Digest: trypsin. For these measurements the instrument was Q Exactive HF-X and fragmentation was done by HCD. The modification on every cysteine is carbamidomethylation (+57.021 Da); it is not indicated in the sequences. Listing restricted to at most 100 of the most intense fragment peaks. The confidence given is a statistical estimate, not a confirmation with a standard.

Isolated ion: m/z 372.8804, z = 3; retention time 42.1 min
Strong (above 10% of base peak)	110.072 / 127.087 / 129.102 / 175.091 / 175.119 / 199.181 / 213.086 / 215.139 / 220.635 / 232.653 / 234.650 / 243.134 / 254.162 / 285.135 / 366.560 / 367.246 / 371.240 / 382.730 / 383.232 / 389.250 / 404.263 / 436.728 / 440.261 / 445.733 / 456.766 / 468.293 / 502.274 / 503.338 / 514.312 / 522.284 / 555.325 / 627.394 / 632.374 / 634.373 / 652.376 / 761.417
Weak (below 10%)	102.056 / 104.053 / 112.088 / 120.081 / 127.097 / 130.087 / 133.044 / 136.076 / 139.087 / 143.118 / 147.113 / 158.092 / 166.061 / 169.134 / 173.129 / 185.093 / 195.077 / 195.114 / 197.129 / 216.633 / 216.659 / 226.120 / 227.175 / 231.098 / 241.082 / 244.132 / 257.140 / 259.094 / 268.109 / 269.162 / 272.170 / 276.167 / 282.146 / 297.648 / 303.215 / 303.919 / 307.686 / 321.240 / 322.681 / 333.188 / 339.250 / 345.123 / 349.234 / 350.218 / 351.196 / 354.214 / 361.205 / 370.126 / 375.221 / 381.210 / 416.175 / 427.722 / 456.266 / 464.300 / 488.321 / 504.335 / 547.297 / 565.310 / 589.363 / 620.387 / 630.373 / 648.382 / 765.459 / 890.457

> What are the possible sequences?
LLEEEVTKR
Match confidence: 99%

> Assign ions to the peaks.
a2 199.181 | y7-H2O(2+) 436.728 | y1 175.119 | y8(2+) 502.274 | y3 404.263 | y6 761.417 | y7(2+) 445.733 | y5 632.374 | b2 227.175 | y6(2+) 381.210 | Imm-E 102.056 | y5-H2O(2+) 307.686 | y2 303.215 | y7 890.457 | Imm-R-NH3 112.088 | y1-NH3 158.092

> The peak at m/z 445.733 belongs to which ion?
m/z 445.733 corresponds to y7(2+), i.e. the last 7 residues (EEEVTKR), charge 2+.